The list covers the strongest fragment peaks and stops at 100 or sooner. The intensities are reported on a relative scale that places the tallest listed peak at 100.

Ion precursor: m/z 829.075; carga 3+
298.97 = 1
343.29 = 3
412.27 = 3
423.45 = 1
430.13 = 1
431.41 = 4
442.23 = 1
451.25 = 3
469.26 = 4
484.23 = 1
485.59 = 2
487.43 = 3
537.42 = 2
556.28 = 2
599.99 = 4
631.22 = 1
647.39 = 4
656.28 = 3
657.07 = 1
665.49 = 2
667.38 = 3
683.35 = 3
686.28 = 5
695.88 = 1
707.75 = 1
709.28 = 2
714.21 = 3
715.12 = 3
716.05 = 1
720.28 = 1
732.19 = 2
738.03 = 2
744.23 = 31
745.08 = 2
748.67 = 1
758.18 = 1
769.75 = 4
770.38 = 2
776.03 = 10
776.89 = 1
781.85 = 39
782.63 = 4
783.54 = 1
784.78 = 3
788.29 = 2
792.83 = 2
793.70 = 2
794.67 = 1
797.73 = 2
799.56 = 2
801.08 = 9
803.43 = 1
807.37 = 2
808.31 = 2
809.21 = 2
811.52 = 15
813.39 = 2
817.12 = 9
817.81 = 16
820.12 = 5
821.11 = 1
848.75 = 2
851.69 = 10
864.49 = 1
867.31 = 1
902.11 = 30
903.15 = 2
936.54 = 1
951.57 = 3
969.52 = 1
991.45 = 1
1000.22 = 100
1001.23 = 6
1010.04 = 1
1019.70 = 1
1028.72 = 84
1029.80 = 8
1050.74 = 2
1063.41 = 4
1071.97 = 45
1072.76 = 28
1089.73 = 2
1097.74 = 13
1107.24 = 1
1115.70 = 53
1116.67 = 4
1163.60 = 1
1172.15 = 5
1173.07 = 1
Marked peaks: y4 at 431.41; y11++ at 599.99; y12++ +I at 656.28; y14++ +C(pam)D at 801.08; y15++ +T at 851.69; y16++ +T at 902.11; y18++ +PV at 1000.22; y19++ +G at 1028.72; y20++ +S at 1071.97; y21++ +S at 1115.70; y21+++ at 744.23; y22++ +L at 1172.15; y22+++ at 781.85; b4 at 343.29; b6 +SG at 487.43; b8 +PV at 683.35; b5-H2O at 412.27; b6-H2O at 469.26
Possible peptides:
  AALSSGPVTTC(pam)DINDRPLGDANAR	90%
Molecular formula: C101H169N33O38S; Matched intensity: 65%; Residues whose order the peaks leave open: P7-V8, C11-D12, N14-D20, A21-R24

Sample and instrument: The sample material stems from Verticillium longisporum. Proteins were proteolysed with trypsin. Instrument used: LTQ Orbitrap Velos. Fragmentation used: CID. MS2 resolution: low (0.5 m/z tolerance).